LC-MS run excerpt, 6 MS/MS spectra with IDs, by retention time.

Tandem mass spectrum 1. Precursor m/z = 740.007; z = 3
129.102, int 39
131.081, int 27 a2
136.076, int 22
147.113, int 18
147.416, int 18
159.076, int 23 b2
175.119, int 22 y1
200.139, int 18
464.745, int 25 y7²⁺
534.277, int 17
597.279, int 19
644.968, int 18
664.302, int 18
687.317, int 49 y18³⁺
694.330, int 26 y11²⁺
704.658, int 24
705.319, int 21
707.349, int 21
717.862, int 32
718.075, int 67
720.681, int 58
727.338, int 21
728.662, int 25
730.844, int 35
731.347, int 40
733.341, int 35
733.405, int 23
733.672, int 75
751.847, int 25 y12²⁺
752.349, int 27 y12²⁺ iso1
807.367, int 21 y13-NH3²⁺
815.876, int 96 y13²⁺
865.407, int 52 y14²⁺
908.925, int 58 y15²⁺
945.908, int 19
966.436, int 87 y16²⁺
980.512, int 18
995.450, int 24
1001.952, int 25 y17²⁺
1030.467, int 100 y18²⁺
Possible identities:
1. SAGADSVQDSWADHFQRGQR [0.99]
Observed mass: 2216.999 Da

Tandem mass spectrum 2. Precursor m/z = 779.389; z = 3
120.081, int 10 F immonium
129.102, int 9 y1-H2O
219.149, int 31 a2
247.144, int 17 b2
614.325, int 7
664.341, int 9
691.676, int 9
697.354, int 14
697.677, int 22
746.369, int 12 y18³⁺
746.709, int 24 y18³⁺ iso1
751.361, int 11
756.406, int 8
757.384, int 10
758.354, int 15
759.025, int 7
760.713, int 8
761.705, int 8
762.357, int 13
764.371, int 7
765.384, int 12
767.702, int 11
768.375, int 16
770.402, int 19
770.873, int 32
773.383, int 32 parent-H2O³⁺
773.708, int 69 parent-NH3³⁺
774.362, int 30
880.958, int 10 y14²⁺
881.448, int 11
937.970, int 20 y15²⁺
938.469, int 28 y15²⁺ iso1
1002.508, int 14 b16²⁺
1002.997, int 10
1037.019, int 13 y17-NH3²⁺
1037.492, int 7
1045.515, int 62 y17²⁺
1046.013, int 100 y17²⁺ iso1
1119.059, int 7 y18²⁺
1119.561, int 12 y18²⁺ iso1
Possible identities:
1. VFSQNSYLAYHWRIHTGEK [0.90]
Observed mass: 2335.145 Da

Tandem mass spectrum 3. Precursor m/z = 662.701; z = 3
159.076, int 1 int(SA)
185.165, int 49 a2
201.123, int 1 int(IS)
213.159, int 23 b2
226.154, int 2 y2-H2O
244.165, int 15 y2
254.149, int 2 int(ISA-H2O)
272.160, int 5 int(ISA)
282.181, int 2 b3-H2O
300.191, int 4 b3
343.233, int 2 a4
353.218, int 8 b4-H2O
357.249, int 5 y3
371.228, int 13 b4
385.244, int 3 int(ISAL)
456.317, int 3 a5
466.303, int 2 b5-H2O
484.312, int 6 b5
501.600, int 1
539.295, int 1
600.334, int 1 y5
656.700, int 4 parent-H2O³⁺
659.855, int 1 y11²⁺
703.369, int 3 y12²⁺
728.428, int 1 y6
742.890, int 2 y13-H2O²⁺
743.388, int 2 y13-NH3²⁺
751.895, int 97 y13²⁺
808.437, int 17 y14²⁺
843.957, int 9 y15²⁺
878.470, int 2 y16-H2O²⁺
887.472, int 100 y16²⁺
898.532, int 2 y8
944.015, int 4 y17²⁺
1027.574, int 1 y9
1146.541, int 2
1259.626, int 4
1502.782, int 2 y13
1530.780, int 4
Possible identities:
1. VISALPSYQEGLKQDIPK [0.99]
Observed mass: 1985.081 Da

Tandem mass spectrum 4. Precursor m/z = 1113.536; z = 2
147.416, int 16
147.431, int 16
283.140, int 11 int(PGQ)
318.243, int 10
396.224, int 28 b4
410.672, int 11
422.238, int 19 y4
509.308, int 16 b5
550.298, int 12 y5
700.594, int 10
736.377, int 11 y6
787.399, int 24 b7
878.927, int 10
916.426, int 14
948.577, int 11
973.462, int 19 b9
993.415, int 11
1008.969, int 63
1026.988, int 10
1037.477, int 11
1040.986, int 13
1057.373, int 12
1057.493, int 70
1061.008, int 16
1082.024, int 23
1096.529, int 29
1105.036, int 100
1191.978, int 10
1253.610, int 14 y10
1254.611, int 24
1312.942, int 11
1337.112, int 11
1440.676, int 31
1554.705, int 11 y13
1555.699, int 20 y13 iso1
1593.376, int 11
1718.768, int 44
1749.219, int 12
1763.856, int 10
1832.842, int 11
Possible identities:
1. LPGQIYDADTQC[Carbamidomethyl]KWQFGAK [0.90]
Observed mass: 2225.057 Da

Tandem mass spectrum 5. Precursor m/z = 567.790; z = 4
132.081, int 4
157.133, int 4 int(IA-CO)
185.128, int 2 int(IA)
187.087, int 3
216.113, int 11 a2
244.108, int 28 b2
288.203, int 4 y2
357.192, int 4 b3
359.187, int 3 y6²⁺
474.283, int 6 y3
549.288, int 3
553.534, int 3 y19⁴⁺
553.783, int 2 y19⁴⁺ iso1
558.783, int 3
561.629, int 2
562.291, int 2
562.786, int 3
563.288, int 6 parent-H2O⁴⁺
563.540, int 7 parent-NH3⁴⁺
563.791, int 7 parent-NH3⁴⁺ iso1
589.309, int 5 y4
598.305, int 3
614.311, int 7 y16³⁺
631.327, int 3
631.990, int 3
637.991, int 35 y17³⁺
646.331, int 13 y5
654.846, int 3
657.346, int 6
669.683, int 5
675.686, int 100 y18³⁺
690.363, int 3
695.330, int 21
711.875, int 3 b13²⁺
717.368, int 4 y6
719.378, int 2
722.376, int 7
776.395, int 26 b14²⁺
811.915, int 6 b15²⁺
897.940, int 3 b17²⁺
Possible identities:
1. GWIAPC[Carbamidomethyl]RPRLGASEAGDWLR [0.90]
Observed mass: 2267.131 Da

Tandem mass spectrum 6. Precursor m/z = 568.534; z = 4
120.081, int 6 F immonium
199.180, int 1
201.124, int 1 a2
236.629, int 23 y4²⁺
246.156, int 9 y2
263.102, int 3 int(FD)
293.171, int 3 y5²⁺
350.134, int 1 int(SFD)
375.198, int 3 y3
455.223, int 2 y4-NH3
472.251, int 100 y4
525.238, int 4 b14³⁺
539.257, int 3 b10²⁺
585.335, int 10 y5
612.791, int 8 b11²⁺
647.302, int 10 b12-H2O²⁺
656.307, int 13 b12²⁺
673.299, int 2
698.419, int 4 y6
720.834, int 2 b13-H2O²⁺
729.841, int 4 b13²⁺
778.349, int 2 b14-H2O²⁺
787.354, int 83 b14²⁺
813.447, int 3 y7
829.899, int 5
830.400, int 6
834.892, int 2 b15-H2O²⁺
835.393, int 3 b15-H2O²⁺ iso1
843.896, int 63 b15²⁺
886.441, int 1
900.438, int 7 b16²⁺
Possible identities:
1. LDSQRHGGPEFSFDLLPEAR [0.90]
Observed mass: 2270.107 Da

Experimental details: The sample: run type: standard. Peptide fragmentation: HCD. Sample: chemically synthesised peptides.